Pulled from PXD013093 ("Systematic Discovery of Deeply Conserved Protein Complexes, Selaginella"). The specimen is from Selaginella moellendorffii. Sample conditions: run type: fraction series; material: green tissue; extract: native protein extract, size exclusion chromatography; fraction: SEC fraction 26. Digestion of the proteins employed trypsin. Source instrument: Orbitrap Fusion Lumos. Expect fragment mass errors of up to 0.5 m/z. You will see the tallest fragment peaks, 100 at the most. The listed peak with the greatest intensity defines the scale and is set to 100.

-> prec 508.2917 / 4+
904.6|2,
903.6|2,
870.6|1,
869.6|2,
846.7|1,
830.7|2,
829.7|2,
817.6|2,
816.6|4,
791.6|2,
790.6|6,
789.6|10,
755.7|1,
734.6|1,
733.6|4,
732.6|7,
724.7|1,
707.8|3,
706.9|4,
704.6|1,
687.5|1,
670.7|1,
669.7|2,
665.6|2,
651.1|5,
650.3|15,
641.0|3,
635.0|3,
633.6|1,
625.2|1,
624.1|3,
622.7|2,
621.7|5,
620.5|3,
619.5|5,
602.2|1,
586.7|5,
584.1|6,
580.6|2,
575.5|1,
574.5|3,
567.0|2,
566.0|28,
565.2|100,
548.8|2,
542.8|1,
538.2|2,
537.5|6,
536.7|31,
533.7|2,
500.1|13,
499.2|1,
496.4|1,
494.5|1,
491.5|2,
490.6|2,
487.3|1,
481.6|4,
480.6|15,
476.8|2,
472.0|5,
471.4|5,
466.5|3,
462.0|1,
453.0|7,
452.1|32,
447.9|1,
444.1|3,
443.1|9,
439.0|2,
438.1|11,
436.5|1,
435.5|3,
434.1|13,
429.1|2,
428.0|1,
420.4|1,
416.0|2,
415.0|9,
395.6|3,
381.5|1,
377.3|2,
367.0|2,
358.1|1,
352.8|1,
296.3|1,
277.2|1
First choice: FRDTVLGLGGGKPPLEVFK
Conf.: 99%
Mods: none
Elemental formula: C95H152N24O25
Calculated mass: 2029.1360 Da
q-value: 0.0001
Precursor neutral mass: 2029.138 Da
Residues the ladder does not order: F1-V5, L6-G7, G10-K19
Labelled peaks:
536.7 → y10^2
565.2 → y11^2
621.7 → y12^2
415.0 → y12^3
619.5 → b5
789.6 → b7
452.1 → b8^2
480.6 → b9^2
443.1 → b8-H2O^2
500.1 → b10-H2O^2
434.1 → y13^3 or b13^3
650.3 → y13^2 or b13^2
790.6 → b7 M+1